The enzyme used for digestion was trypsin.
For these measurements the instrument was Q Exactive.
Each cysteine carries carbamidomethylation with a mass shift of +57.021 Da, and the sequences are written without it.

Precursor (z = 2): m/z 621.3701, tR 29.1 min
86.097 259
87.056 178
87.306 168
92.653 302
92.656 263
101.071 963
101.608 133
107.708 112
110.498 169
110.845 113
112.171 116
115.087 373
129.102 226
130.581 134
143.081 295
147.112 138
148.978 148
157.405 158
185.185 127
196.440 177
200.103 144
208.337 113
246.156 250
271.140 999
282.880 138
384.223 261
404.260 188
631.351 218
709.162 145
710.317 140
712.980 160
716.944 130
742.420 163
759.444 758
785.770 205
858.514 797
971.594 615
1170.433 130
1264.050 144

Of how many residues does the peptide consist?
11 residues in total.

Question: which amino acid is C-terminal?
The residue is lysine (K).

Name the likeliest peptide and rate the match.
1. AAQIVNQLTRK, 0.99

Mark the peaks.
ion	m/z
b3	271.140
Q immonium	101.071
y7	858.514
y6	759.444
y8	971.594
a2	115.087
b2	143.081
b4	384.223
L/I immonium	86.097
y1-H2O	129.102
y3	404.260
N immonium	87.056
y6-NH3	742.420
internal AQ	200.103
y1	147.112